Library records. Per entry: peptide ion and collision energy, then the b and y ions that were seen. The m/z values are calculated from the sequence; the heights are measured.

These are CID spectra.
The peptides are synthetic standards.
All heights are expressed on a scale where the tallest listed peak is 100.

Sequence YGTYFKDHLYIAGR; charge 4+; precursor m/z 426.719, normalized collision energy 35
> 514.2684 : 100 (y13+++)
> 416.2616 : 23 (y4)
> 303.1775 : 17 (y3)
> 495.2613 : 15 (y12+++)
> 506.7298 : 15 (b8++)
> 415.2376 : 14 (y7++)
> 579.3250 : 11 (y5)
> 563.2719 : 10 (b9++)
> 644.8035 : 5 (b10++)
> 610.3328 : 4 (y10++)
> 232.1404 : 3 (y2)
> 277.1608 : 3 (y7+++)
> 461.5787 : 3 (y11+++)
> 692.4090 : 3 (y6)
> 208.6344 : 2 (y4++)
> 290.1661 : 2 (y5++)
> 346.7081 : 2 (y6++)
> 375.8503 : 2 (b9+++)
> 467.8994 : 2 (b11+++)
> 472.7511 : 2 (y8++)
> 485.2031 : 2 (b4)
> 536.7985 : 2 (y9++)
> 691.8644 : 2 (y11++)
> 701.3455 : 2 (b11++)
> 221.0921 : 1 (b2)
> 407.2242 : 1 (y10+++)
> 430.2047 : 1 (b10+++)

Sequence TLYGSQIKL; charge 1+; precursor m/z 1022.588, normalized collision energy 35
> 763.3985 : 100 (b7)
> 808.4564 : 80 (y7)
> 650.3144 : 42 (b6)
> 645.3930 : 33 (y6)
> 891.4935 : 25 (b8)
> 588.3715 : 16 (y5)
> 373.2809 : 8 (y3)
> 501.3395 : 8 (y4)
> 522.2559 : 6 (b5)
> 378.2024 : 5 (b3)
> 435.2238 : 5 (b4)
> 921.5404 : 4 (y8)

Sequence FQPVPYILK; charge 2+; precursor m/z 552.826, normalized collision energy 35
> 829.5182 : 100 (y7)
> 276.1343 : 37 (b2)
> 415.2627 : 4 (y7++)
> 633.3970 : 2 (y5)